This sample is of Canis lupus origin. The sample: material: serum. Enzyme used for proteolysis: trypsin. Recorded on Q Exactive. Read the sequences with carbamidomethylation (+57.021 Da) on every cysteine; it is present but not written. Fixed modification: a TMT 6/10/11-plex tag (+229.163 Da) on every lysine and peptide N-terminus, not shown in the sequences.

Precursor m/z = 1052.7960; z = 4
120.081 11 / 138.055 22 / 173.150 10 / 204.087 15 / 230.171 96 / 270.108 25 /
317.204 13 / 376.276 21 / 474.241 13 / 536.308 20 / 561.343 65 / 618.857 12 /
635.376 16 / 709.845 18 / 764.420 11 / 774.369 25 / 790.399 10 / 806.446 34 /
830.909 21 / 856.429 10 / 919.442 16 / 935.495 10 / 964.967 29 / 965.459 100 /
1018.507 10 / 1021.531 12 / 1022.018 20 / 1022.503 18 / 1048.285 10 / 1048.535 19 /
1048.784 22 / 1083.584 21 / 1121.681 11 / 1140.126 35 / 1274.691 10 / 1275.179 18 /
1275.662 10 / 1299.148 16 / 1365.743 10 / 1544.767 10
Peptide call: SQ(deam)CLAEVERDELPGDLPSLAADFVEDKEVCK, probable
Chemical formula: C173[13C]12H298N41[15N]3O62S2
Precursor error: +6.5 ppm
Backbone bonds with an ion: 17 of 30
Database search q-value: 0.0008
Source protein: Albumin (ALB, P49822)
Protein's organism: Canis lupus
Residues the ladder does not order: Q2-A5, E8-D10, P13-D15, P17-D22, F23-V24
Ion assignments: 376.276: y_1 +K, 536.308: y_2 +C, 635.376: y_3 +V, 764.420: y_4 +E, 1121.681: y_5 +K, 561.343: y_5^2+, 618.857: y_6^2+ +D, 1365.743: y_7 +E, 806.446: y_9^2+ +FV, 1083.584: y_15^2+, 1140.126: y_16^2+ +L, 317.204: b_1 +S, 790.399: b_5, 919.442: b_6 +E, 1018.507: b_7 +V, 709.845: b_10^2+ +ERD, 774.369: b_11^2+ +E, 830.909: b_12^2+ +L, 965.459: b_15^2+ +PGD, 1299.148: b_22^2+, 1048.285: prec-H2O^4+, 1048.535: prec-NH3^4+, 270.108: int(PGD), 120.081: Imm-F, 230.171: whole tag, 1048.784: prec-NH3^4+ iso1